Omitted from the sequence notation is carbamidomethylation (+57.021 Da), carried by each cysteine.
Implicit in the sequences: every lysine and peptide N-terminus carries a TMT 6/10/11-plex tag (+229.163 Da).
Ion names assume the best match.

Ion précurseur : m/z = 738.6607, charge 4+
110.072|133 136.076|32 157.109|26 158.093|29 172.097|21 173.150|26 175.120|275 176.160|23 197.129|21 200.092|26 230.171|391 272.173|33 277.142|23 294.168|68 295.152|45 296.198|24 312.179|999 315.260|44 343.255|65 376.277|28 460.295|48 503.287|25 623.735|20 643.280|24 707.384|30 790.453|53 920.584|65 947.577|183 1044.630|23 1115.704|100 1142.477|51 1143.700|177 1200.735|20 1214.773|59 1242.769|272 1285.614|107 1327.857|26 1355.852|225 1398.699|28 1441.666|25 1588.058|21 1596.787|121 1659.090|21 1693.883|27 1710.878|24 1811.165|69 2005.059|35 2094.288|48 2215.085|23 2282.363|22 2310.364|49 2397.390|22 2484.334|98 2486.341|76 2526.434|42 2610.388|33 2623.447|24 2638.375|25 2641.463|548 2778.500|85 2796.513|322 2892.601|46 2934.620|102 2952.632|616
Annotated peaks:
mz,ion
110.072,imm(H)
157.109,y1-H2O+
158.093,y1-NH3+
175.120,y1+
197.129,int(PV)
230.171,whole tag
294.168,y2-H2O+
295.152,y2-NH3+
296.198,int(PVV)
312.179,y2+
315.260,a1+
343.255,b1+
503.287,b2+
643.280,y5+
947.577,b4+
1044.630,b5+
1115.704,a6+
1142.477,y10+
1143.700,b6+
1214.773,a7+
1242.769,b7+
1327.857,a8+
1355.852,b8+
1596.787,y12+
2005.059,y16+
2623.447,b18-NH3+
Best candidate: ICSKPVVLPKGPESESEDHR
Confidence: very strong, 99%
PTMs: only the fixed ones; Formula: C120[13C]12H218N31[15N]3O39S; Theoretical neutral mass: 2950.6155 Da; Mass error: -0.6 ppm; Intensity explained: 54%; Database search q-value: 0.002; Protein: DNA-dependent protein kinase catalytic subunit (PRKDC, P78527); Residues the ladder does not order: S3-K4, P9-K10, G11-E15, S16-D18

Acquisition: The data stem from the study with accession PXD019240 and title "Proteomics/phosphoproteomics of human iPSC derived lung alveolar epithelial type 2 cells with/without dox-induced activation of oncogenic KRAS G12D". In terms of species, the sample is from Homo sapiens. Conditions of this sample: strain: iPSC line with NKX2-1 GFP and SFTPC tdTomato reporters; material: iPSC-derived alveolar epithelial type 2 cells; genotype: doxycycline-inducible KRAS G12D in AAVS1; extract: whole proteome; tmt mix: doxycycline vs vehicle. Protease for the digest: trypsin. The instrument used was Q Exactive HF-X. Fragments with a clear isotope pattern were recalculated as singly charged ions.